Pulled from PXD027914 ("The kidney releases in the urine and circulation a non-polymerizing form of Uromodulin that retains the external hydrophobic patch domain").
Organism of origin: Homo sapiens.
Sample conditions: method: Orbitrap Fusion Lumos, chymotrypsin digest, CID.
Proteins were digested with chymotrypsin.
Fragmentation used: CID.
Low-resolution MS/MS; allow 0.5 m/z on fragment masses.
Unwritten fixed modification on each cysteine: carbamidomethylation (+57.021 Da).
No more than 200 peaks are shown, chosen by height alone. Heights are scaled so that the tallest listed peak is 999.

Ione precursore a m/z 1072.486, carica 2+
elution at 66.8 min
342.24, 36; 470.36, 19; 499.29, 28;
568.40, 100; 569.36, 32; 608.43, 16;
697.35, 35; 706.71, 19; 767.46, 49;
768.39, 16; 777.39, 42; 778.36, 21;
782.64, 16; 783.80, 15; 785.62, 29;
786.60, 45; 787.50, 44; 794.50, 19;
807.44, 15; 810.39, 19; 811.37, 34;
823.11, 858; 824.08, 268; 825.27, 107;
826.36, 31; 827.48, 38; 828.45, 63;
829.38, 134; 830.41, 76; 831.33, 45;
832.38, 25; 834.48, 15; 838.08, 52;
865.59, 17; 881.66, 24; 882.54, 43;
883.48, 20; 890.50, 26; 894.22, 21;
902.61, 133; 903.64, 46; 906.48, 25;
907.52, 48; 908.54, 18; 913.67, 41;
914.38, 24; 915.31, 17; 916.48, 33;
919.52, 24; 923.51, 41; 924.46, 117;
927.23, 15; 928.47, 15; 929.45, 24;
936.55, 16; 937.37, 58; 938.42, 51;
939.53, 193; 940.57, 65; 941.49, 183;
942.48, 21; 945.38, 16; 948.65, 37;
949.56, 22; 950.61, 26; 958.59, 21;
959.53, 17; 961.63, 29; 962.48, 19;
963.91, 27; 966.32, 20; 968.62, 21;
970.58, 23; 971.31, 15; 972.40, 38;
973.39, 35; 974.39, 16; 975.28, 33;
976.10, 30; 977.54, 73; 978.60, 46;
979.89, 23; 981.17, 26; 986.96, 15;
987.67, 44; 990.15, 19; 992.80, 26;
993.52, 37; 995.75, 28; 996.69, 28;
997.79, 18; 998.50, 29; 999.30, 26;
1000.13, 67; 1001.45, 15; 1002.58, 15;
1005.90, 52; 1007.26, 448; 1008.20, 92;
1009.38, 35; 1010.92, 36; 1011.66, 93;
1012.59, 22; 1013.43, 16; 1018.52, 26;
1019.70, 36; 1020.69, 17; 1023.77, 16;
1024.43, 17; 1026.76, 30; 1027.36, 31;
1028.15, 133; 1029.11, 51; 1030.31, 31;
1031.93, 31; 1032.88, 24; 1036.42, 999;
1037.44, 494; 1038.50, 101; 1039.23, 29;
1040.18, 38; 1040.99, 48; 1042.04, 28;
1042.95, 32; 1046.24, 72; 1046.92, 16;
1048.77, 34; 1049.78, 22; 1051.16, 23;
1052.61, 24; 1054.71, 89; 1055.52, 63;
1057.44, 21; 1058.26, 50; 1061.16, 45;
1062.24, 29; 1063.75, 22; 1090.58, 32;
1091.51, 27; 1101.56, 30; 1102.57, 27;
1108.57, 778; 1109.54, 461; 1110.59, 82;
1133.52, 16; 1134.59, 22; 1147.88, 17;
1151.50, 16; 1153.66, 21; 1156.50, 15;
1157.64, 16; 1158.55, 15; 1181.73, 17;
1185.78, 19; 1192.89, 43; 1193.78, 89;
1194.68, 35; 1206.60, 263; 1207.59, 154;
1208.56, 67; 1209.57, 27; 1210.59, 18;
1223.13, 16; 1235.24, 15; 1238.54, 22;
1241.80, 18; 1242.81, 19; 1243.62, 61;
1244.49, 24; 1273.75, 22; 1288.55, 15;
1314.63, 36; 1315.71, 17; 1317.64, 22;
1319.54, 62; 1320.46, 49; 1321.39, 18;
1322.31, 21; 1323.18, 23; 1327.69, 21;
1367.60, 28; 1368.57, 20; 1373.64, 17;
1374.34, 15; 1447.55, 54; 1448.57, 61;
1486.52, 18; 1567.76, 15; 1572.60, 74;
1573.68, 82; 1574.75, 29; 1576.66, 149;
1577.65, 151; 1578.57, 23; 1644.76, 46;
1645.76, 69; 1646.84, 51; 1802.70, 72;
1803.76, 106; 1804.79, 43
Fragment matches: y3 342.24, y5 568.40, y6 697.35, y9 1011.66, y10 1108.57, y11 1207.59, y12 1367.60, b7 777.39, b8 937.37, b9 1036.42, b12 1319.54, b13 1447.55, b14 1576.66, b16 1802.70, b18++ 1007.26, y9-H2O 993.52, y10-H2O 1090.58, y17-H2O++ 939.53, b9-H2O 1018.52, b17-H2O++ 941.49, y5 isotope 569.36, b7 isotope 778.36, y9 isotope 1012.59, b9 isotope 1037.44, y10 isotope 1109.54, y11 isotope 1208.56, b12 isotope 1320.46, y12 isotope 1368.57, b13 isotope 1448.57, b14 isotope 1577.65
Proposed peptides:
#1 TM(+15.99)ADRGECVPGEQEPEPIL (very high)
PTMs: oxidation on M2
Elemental formula: C88H142N24O34S2
Theoretical neutral mass: 2142.9562 Da
Matched intensity: 41%
Bond coverage: 9 of 18
Protein match: Protein AMBP (AMBP, P02760)
Protein positions: 181-199
Neutral mass: 2142.957 Da
Stretches of unproven order: T1-E7, G11-E12, P15-E16, P17-I18